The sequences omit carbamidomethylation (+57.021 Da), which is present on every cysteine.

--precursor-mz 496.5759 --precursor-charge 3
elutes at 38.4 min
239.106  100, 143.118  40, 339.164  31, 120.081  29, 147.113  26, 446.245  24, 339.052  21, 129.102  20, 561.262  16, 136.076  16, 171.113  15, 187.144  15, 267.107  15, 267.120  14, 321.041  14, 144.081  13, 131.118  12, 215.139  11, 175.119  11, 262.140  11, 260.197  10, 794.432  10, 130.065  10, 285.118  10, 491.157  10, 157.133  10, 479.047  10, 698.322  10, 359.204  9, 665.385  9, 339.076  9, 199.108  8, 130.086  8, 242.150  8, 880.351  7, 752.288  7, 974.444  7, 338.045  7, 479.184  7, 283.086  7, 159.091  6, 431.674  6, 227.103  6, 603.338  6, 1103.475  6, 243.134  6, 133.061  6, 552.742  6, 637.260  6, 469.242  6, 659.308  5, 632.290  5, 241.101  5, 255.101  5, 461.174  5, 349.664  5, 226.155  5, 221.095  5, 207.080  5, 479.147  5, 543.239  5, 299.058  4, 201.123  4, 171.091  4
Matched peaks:
y1: 175.119
y3: 359.204
y5: 561.262
y6: 698.322
y6(2+): 349.664
y9: 1103.475
y11(2+): 659.308
b2: 171.113
y9-H2O(2+): 543.239
a2: 143.118
imm. F: 120.081
First choice: GLTLEFEHSDSPR
Match probability: 95%
Other possibilities: none in contention
Modified residues: none
Calculated mass: 1486.7052 Da
Error: +0.4 ppm
Explained intensity: 20%
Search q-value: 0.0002
Protein match: Integrator complex subunit 2 (INTS2, Q9H0H0)
Location: 125-137
Species: Homo sapiens
Specificity: one end was not made by the enzyme
Residues the ladder does not order: G1-L2, T3-L4, E5-E7, S9-D10, S11-P12

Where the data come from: The sample comes from Homo sapiens. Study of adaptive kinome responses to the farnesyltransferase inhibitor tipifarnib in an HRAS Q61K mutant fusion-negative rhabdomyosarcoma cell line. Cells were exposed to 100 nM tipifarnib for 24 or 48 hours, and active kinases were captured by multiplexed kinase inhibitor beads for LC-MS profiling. Recorded for this sample: strain: SMS-CTR; material: rhabdomyosarcoma cell line; genotype: HRAS Q61K mutant; extract: multiplexed kinase inhibitor bead enrichment. The enzyme used for digestion was trypsin. Measured on Q Exactive HF (HCD).